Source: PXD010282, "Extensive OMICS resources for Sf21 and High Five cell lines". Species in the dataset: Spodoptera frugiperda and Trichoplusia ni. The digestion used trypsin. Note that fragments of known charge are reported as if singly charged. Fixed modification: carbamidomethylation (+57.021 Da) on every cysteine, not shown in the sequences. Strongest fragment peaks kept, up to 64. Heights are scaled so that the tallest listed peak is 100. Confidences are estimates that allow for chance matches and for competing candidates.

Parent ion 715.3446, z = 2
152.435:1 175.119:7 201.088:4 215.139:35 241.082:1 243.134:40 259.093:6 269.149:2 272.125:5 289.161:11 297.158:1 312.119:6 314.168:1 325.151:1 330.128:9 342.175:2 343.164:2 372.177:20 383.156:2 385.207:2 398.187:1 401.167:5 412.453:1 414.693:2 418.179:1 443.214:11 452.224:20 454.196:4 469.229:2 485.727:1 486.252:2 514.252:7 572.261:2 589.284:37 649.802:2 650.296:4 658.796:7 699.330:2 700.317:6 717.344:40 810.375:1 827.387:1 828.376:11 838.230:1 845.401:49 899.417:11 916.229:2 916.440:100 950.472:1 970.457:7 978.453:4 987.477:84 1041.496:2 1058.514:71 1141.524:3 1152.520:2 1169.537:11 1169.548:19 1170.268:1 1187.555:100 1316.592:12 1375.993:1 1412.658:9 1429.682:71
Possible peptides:
1. LEEAAAQQHYNR (secure)
Modified residues: none; Theoretical neutral mass: 1428.6746 Da; Precursor mass error: +0.0 ppm; Protein: Spectrin alpha chain isoform X1 (LOC113494614, A0A7E5VKL6); Location: 678-689; Stretches of unproven order: none
Annotation:
| m/z | ion |
|---|---|
| 916.440 | y7 |
| 1187.555 | y10 |
| 987.477 | y8 |
| 1058.514 | y9 |
| 1429.682 | precursor |
| 845.401 | y6 |
| 717.344 | y5 |
| 243.134 | b2 |
| 589.284 | y4 |
| 215.139 | a2 |
| 452.224 | y3 |
| 372.177 | b3 |
| 1169.548 | y10-H2O |
| 1316.592 | y11 |
| 899.417 | y7-NH3 |
| 828.376 | y6-NH3 |
| 289.161 | y2 |
| 443.214 | b4 |
| 330.128 | int EEA |
| 658.796 | y11 2+ |
| 514.252 | b5 |
| 970.457 | y8-NH3 |
| 175.119 | y1 |
| 700.317 | y5-NH3 |
| 259.093 | int EE |
| 312.119 | int EEA-H2O |
| 401.167 | int EEAA |
| 272.125 | int EAA |
| 650.296 | y11-NH3 2+ |
| 201.088 | int EA |
| 978.453 | b9 |
| 1141.524 | b10 |
| 649.802 | y11-H2O 2+ |
| 1041.496 | y9-NH3 |
| 572.261 | y4-NH3 |
| 414.693 | y6-NH3 2+ |
| 342.175 | int AAAQ |
| 950.472 | a9 |
| 241.082 | int EE-H2O |
| 485.727 | y8-NH3 2+ |